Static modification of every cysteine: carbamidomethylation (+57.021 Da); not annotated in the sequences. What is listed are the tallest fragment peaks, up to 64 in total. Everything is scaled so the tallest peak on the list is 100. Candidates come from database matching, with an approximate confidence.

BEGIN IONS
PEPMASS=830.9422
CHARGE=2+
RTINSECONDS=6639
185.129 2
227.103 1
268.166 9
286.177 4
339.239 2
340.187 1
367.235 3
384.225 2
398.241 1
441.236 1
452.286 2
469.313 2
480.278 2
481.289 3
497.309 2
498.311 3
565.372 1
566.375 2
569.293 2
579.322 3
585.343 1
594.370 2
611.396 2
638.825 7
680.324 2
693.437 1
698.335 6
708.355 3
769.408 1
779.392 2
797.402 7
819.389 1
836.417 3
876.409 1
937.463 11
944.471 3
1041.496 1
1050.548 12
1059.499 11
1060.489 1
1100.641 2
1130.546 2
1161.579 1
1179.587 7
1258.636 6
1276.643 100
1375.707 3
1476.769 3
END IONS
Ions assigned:
708.355  y(6)+
836.417  y(7)+ +Q
937.463  y(8)+ +T
1050.548  y(9)+ +L
1179.587  y(10)+ +E
1276.643  y(11)+ +P
638.825  y(11)++
1375.707  y(12)+ +V
1476.769  y(13)+ +T
185.129  b(2)+ +AL
286.177  b(3)+ +T
819.389  y(7)-NH3+
1161.579  y(10)-H2O+
1258.636  y(11)-H2O+
268.166  b(3)-H2O+
367.235  b(4)-H2O+
227.103  internal-PE
340.187  internal-PEL
441.236  internal-PELT
569.293  internal-PELTQ
698.335  internal-PELTQQ[+0.9840]
Top candidate: ALTVPELTQQ[+0.9840]VFDAK
Est. probability: 0.95
Formula: C75H121N17O25
Share of listed intensity explained: 74%
Bonds covered: 8 of 14
Organism: Homo sapiens
Neutral mass: 1659.870 Da

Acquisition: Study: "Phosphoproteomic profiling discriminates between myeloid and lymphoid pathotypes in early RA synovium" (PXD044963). Taxonomy: Homo sapiens. Frozen synovial tissue homogenised in 8 M urea with phosphatase inhibitors; 25 µg protein reduced, alkylated, trypsin digested; TiO2 phosphopeptide enrichment for phospho fraction; nanoLC (120 min gradient) on Q Exactive Plus, DDA top15, label-free. Protease used: trypsin.